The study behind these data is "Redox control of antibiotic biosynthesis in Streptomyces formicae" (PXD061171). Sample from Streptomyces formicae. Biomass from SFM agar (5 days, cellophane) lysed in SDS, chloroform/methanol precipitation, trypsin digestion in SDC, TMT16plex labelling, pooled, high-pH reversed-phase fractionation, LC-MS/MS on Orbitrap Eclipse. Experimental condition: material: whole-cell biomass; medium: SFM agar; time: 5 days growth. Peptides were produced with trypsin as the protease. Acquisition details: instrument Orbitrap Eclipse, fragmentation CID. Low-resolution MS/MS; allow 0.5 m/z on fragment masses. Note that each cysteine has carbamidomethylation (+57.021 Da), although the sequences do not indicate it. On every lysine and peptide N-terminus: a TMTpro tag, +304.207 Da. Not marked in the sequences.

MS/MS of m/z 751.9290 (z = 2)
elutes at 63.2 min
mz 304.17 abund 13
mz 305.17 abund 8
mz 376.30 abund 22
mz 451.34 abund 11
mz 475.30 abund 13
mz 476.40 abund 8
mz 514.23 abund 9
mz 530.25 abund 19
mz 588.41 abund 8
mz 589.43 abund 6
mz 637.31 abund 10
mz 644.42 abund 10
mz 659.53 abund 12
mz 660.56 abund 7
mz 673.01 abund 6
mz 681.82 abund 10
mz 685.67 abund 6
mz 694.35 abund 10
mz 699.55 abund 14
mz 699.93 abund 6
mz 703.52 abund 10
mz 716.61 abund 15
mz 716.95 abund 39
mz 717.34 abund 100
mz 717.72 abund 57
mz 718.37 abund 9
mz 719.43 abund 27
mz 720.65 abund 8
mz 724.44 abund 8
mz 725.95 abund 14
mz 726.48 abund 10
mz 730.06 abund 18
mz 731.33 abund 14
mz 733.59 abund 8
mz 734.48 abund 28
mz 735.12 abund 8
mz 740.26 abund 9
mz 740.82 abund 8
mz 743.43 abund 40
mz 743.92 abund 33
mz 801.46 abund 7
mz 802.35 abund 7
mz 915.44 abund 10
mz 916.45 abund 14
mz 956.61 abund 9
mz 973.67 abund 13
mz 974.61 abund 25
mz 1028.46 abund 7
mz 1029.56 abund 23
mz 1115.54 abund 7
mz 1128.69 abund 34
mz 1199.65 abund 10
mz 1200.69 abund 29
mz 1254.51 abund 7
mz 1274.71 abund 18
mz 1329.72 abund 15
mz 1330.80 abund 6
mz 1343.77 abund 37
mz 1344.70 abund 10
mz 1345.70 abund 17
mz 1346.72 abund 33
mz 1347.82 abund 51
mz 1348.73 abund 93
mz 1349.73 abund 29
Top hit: AVLNGTLPEER
Confidence: probable
Competing matches: -
PTMs: only the fixed ones
Molecular formula: C59[13C]7H112N16[15N]2O21
Theoretical neutral mass: 1501.8425 Da
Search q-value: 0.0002
Protein: Beta-hexosaminidase (KY5_6961c, A0A291QJS5)
Residues: 308-318
What each peak is:
m/z 304.17: y2
m/z 376.30: b1
m/z 475.30: b2
m/z 530.25: y4
m/z 588.41: b3
m/z 801.46: y7
m/z 915.44: y8
m/z 956.61: b7-NH3
m/z 973.67: b7
m/z 1028.46: y9
m/z 1199.65: b9